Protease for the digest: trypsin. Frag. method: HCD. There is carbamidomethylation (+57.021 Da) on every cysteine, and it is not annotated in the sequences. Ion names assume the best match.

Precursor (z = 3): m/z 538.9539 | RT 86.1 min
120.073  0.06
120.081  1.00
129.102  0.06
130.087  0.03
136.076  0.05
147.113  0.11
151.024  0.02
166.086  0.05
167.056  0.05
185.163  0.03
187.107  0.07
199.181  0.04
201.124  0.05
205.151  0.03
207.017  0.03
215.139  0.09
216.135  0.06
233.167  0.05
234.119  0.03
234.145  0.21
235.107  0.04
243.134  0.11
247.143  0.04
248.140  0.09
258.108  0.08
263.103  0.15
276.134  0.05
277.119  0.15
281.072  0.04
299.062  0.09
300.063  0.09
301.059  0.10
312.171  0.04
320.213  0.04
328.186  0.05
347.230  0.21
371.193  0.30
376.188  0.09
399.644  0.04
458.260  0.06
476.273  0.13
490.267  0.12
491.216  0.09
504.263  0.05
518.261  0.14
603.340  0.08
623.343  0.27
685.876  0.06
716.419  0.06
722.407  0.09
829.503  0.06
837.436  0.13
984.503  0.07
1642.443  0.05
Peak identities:
m/z 147.113: y1 +K
m/z 234.145: y2 +S
m/z 347.230: y3 +L
m/z 476.273: y4 +E
m/z 623.343: y5 +F
m/z 312.171: y5(2+)
m/z 722.407: y6 +V
m/z 837.436: y7 +D
m/z 984.503: y8 +F
m/z 243.134: b2 +LE
m/z 371.193: b3 +Q
m/z 518.261: b4 +F
m/z 129.102: y1-H2O
m/z 130.087: y1-NH3
m/z 216.135: y2-H2O
m/z 458.260: y4-H2O
m/z 215.139: a2
m/z 490.267: a4
m/z 201.124: internal LS
m/z 235.107: internal FD-CO
m/z 247.143: internal VF
m/z 248.140: internal QF-CO
m/z 258.108: internal EQ
m/z 263.103: internal FD
m/z 276.134: internal QF
m/z 277.119: internal FE
m/z 376.188: internal IFD
m/z 491.216: internal DVFE
m/z 120.081: imm. F
Call: LEQFIFDVFELSK (99%)
PTMs: none; Chemical formula: C78H115N15O22; Theoretical neutral mass: 1613.8341 Da; Backbone bonds with an ion: 11 of 12; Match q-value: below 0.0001; Neutral mass: 1613.840 Da